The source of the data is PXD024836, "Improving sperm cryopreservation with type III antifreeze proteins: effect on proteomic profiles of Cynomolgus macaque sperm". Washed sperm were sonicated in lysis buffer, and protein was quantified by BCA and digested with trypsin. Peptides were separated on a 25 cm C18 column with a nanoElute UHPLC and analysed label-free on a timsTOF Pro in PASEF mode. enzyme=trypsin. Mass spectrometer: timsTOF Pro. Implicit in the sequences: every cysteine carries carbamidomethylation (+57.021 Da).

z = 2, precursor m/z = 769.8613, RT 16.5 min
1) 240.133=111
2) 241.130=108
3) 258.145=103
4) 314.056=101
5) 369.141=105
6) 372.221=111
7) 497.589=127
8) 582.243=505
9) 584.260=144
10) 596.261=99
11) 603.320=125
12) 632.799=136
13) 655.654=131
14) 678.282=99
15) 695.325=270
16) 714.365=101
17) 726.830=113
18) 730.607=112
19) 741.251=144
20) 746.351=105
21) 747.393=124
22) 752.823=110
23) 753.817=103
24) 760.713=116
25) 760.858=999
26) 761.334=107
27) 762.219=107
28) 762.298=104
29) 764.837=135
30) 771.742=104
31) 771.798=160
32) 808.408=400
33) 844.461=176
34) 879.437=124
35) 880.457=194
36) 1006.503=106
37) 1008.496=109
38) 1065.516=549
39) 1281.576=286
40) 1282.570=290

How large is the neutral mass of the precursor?
Take the m/z, subtract 1.00728, multiply what remains by 2, and you get 1537.708 Da.

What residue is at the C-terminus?
R, that is, arginine.

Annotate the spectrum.
ion	m/z
y4	582.243
y5 +L	695.325
y6 +L	808.408
y7 +A	879.437
y11	1281.576
b2-18	240.133
precursor-18^2	760.858
y11 isotope	1282.570

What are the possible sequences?
  EKSEGEALLYEDR, very strong